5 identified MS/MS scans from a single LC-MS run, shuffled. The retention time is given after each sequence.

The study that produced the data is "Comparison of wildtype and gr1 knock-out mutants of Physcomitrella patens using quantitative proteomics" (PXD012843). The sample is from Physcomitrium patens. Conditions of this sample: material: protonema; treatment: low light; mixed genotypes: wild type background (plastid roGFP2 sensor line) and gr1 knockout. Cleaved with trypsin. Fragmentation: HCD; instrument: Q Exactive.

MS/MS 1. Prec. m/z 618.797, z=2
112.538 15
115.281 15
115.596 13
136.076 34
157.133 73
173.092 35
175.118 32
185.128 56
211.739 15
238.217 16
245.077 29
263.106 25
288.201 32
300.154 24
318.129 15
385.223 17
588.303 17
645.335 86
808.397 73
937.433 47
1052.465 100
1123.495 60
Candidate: IADEYGNGEIR
Certainty: secure
Assignments: 136.076 = imm. Y; 157.133 = a2; 175.118 = y1; 185.128 = b2; 245.077 = internal DE; 288.201 = y2; 300.154 = b3; 588.303 = y5; 645.335 = y6; 808.397 = y7; 937.433 = y8; 1052.465 = y9; 1123.495 = y10
Elution time: 73.8 minutes

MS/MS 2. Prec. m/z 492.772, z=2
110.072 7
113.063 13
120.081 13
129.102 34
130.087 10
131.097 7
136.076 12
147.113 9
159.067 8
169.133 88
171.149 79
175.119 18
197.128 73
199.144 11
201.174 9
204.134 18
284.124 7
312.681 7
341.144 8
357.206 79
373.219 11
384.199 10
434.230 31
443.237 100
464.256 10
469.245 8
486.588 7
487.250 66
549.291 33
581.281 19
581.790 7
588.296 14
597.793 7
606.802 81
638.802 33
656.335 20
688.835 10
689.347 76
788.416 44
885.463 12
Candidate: VPVTTPGEGK
Certainty: secure
Assignments: 129.102 = y1-H2O; 130.087 = y1-NH3; 147.113 = y1; 169.133 = a2; 197.128 = b2; 204.134 = y2; 284.124 = internal PGE; 341.144 = internal PGEG; 434.230 = y9-H2O(2+); 443.237 = y9(2+); 469.245 = y5-H2O; 487.250 = y5; 588.296 = y6; 689.347 = y7; 788.416 = y8; 885.463 = y9
Elution time: 48.3 minutes

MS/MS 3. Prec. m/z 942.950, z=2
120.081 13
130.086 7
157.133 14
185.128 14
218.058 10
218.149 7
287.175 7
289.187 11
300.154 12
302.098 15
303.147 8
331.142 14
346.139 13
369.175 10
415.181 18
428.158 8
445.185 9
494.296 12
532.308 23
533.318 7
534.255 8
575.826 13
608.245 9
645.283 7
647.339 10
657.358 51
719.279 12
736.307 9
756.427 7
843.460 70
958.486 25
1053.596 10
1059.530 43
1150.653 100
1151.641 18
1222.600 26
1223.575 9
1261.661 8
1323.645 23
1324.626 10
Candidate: LADDFTYTDPVDGSVAAK
Certainty: secure
Assignments: 120.081 = imm. F; 130.086 = y1-NH3; 157.133 = a2; 185.128 = b2; 218.149 = y2; 289.187 = y3; 300.154 = b3; 302.098 = internal ADD; 369.175 = internal PVDG; 415.181 = b4; 532.308 = y6; 645.283 = b6-H2O; 647.339 = y7; 843.460 = y9; 958.486 = y10; 1059.530 = y11; 1222.600 = y12; 1323.645 = y13
Probably co-isolated: C[Carbamidomethyl]GINYQPPTVVPGGDLAK/2 at m/z 943.48, with 218.058 = b2; 331.142 = b3; 445.185 = b4; 608.245 = b5; 657.358 = y7; 736.307 = b6; 756.427 = y8; 1053.596 = y11; 1150.653 = y12
Elution time: 138.5 minutes

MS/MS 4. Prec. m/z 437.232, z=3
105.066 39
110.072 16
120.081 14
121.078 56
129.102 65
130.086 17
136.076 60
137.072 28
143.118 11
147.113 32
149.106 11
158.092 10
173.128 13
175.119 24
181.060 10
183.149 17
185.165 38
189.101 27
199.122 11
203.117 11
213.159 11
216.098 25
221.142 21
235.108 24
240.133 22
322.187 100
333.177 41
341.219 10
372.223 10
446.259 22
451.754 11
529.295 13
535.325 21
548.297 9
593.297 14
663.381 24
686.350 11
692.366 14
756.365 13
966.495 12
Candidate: SQKPIYM[Oxidation]IGEK
Certainty: secure
Assignments: 129.102 = y1-H2O; 130.086 = y1-NH3; 136.076 = imm. Y; 147.113 = y1; 216.098 = b2; 333.177 = y3; 446.259 = y4; 529.295 = y5-CH4SO; 593.297 = y5; 692.366 = y6-CH4SO; 756.365 = y6; 966.495 = y8
Elution time: 59.6 minutes

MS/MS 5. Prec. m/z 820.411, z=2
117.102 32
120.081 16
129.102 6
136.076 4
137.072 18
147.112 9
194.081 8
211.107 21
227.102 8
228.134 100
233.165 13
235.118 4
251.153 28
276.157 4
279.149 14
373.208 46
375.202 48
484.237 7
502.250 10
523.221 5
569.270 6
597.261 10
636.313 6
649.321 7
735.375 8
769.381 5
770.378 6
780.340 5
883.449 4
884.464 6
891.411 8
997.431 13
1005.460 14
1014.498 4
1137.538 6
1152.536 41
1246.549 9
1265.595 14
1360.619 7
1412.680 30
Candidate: VQFIFNNQFEPEK
Certainty: secure
Assignments: 120.081 = imm. F; 129.102 = y1-H2O; 147.112 = y1; 211.107 = b2-NH3; 227.102 = internal EP; 228.134 = b2; 276.157 = y2; 373.208 = y3; 375.202 = b3; 484.237 = y4-H2O; 502.250 = y4; 649.321 = y5; 891.411 = y7; 1005.460 = y8; 1152.536 = y9; 1412.680 = y11
Elution time: 147.1 minutes